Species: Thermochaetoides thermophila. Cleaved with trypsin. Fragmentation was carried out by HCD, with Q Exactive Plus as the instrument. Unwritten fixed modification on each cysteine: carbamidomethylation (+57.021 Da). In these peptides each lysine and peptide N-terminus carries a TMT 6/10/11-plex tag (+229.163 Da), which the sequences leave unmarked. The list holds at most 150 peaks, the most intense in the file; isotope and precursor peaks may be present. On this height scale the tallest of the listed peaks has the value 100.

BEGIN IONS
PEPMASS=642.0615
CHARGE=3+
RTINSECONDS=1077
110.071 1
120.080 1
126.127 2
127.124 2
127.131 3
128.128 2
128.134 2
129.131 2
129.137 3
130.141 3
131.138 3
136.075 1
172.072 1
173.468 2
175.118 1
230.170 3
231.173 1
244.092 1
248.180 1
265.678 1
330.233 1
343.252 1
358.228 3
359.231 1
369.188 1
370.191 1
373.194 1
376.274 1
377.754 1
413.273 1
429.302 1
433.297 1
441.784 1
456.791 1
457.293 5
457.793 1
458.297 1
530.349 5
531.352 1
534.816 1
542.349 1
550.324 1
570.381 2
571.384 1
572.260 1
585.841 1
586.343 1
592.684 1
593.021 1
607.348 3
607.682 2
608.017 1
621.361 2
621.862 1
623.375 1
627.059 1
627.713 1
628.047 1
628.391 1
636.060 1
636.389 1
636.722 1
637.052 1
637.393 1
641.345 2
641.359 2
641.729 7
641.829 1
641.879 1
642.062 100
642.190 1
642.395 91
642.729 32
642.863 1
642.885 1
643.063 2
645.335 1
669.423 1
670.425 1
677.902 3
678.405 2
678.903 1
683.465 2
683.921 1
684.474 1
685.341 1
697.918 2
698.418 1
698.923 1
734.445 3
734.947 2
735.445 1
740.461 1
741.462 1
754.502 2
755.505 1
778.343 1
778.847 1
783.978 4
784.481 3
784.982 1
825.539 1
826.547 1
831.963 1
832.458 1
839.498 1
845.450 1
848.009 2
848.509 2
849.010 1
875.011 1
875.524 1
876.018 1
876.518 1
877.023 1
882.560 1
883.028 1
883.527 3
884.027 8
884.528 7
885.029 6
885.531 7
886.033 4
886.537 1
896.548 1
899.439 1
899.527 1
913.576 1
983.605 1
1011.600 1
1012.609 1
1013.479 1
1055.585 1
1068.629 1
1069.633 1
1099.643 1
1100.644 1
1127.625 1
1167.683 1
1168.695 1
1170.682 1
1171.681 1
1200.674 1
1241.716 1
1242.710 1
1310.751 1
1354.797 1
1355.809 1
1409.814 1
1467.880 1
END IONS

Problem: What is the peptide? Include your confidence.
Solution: QVILAAGEGVARPGK
Probability: 99%

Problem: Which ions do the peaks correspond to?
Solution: 126.127: tag reporter, 127.124: tag reporter, 127.131: tag reporter, 128.128: tag reporter, 128.134: tag reporter, 129.131: tag reporter, 129.137: tag reporter, 130.141: tag reporter, 131.138: tag reporter, 230.170: tag ion, 231.173: tag ion isotope, 244.092: int GEG, 265.678: y3²⁺, 330.233: a1, 358.228: b1, 359.231: b1 isotope, 376.274: y1, 429.302: a2, 433.297: y2, 457.293: b2, 458.297: b2 isotope, 530.349: y3, 531.352: y3 isotope, 550.324: y9²⁺, 570.381: b3, 571.384: b3 isotope, 585.841: y10²⁺, 586.343: y10²⁺ isotope, 621.361: y11²⁺, 621.862: y11²⁺ isotope, 636.060: parent-H2O³⁺, 636.389: parent-NH3³⁺, 636.722: parent-NH3³⁺ isotope, 637.052: parent-NH3³⁺ 2nd isotope, 642.062: parent³⁺, 642.395: parent³⁺ isotope, 642.729: parent³⁺ 2nd isotope, 643.063: parent³⁺ 3rd isotope, 669.423: y4-NH3, 670.425: y4-NH3 isotope, 677.902: y12²⁺, 678.405: y12²⁺ isotope, 678.903: y12²⁺ 2nd isotope, 683.465: b4, 684.474: b4 isotope, 697.918: b12²⁺, 698.418: b12²⁺ isotope, 698.923: b12²⁺ 2nd isotope, 734.445: y13²⁺, 734.947: y13²⁺ isotope, 735.445: y13²⁺ 2nd isotope, 740.461: y5-NH3, 741.462: y5-NH3 isotope, 754.502: b5, 755.505: b5 isotope, 783.978: y14²⁺, 784.481: y14²⁺ isotope, 784.982: y14²⁺ 2nd isotope, 825.539: b6, 826.547: b6 isotope, 882.560: b7, 896.548: y7-NH3, 913.576: y7, 983.605: a8, 1011.600: b8, 1012.609: b8 isotope, 1068.629: b9, 1069.633: b9 isotope, 1099.643: y9, 1100.644: y9 isotope, 1167.683: b10, 1168.695: b10 isotope, 1170.682: y10, 1171.681: y10 isotope, 1241.716: y11, 1242.710: y11 isotope, 1354.797: y12, 1355.809: y12 isotope, 1467.880: y13

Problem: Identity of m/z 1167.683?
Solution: That peak, m/z 1167.683, is b10: the first 10 residues (QVILAAGEGV), charge 1+.

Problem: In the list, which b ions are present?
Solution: b1, b2, b3, b4, b5, b6, b7, b8, b9, b10 and b12.

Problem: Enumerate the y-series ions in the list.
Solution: y1, y2, y3, y7, y9, y10, y11, y12, y13 and y14.

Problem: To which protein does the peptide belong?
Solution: Ornithine carbamoyltransferase, mitochondrial (CTHT_0008700, G0S045, Chaetomium thermophilum), residues 239 to 253.